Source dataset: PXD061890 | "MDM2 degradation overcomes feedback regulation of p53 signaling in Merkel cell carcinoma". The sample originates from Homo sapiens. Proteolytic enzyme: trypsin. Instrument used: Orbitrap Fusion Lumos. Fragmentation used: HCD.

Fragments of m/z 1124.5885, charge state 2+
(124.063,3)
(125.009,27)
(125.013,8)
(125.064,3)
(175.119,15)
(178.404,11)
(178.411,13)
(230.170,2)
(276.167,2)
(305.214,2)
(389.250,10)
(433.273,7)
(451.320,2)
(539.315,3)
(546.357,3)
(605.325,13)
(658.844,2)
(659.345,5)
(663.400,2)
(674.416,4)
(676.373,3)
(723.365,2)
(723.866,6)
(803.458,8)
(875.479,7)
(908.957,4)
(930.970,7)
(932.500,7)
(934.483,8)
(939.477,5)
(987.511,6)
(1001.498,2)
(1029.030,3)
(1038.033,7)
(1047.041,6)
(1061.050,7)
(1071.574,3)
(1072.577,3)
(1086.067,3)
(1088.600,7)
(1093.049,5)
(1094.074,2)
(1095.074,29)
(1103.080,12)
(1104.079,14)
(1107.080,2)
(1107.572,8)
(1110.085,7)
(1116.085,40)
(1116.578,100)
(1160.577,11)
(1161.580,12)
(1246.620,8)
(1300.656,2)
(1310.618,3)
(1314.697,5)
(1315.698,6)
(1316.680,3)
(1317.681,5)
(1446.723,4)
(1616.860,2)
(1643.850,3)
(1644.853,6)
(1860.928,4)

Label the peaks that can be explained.
175.119 is y_1 | 276.167 is y_2 | 389.250 is y_3 | 605.325 is y_5 | 934.483 is y_8 | 1160.577 is y_10 | 1316.680 is y_11 | 658.844 is y_11^2 | 723.365 is y_12^2 | 433.273 is b_1 | 546.357 is b_2 | 674.416 is b_3 | 803.458 is b_4 | 932.500 is b_5 | 1088.600 is b_6 | 1314.697 is b_8 | 1643.850 is b_11 | 1071.574 is b_6-NH3 | 1029.030 is b_15-NH3^2 | 1116.085 is parent-NH3^2 | 305.214 is whole tag | 1072.577 is b_6-NH3 M+1 | 1116.578 is parent-NH3^2 M+1 | 1161.580 is y_10 M+1 | 1315.698 is b_8 M+1 | 1317.681 is y_11 M+1

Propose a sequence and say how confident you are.
[TMTpro]-QLQEERPELSESELTR
Estimated confidence: very strong